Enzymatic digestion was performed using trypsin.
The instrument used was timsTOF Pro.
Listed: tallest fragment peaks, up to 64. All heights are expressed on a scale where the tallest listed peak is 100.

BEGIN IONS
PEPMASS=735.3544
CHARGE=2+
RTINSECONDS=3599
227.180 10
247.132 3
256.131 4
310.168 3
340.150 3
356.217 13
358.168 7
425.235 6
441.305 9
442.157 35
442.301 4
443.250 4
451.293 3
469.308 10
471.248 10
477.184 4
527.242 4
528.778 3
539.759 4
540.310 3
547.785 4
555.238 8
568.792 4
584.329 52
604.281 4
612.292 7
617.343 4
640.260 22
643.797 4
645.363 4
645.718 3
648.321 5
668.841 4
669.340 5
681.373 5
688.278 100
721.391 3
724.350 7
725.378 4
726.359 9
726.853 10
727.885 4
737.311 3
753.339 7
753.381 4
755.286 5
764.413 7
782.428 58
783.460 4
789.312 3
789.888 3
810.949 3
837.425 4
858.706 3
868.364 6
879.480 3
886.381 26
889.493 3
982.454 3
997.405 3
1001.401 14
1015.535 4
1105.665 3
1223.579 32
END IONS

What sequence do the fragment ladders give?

The precursor at m/z 735.3544, charge 2+, has a neutral mass of 1468.694 Da.

y series, read from the C-terminus, beginning at water plus a proton (19.018):
y2 247.132: +228.114 = a gap (could be D + L/I, or E + V, in either order)
y4 477.184: +230.052 = possibly D + D
y6 688.278: +211.094 = a gap (could be N + P, in either order)
y8 886.381: +198.103 = a gap (could be P + T, in either order)
y9 1001.401: +115.020 = D
Gap between the last y ion and the whole peptide (MH+): 468.30 = a stretch of undetermined residues

b series, read from the N-terminus, beginning at a proton (1.007):
b? 356.217: +355.210 = a stretch of undetermined residues
b? 469.308: +113.091 = L/I
b? 584.329: +115.021 = D
b? 681.373: +97.044 = P
b? 782.428: +101.055 = T
b? 879.480: +97.052 = P
b? 1223.579: +344.099 = a stretch of undetermined residues
Delta mass, final b ion to full peptide (MH+ minus water): 228.11 = a gap (could be D + L/I, or E + V, or M + P, in either order)

Across the two ladders, b 879.480 to the complement of y 477.184: 114.04 = N

Sequence with mass gaps: <gap 355.210>LDPTPN<gap 230.052><gap 228.114>. Read L as L or I.

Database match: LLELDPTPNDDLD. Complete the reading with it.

355.210 = LLE (calculated 355.211)
230.052 = DD (calculated 230.054)
228.114 = LD (calculated 228.111)
Calculated mass 1468.693 Da; observed 1468.694 Da.

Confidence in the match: high
Peaks accounted for: y2 247.132, y4 477.184, y6 688.278, y8 886.381, y9 1001.401, b3 356.217, b4 469.308, b5 584.329, b6 681.373, b7 782.428, b8 879.480, b11 1223.579, y8-H2O 868.364, b4-H2O 451.293, b7-H2O 764.413, a4 441.305, p-H2O++ 726.359, internal PNDD 442.157, internal LELD 471.248, internal PNDDL 555.238, internal PTPNDD 640.260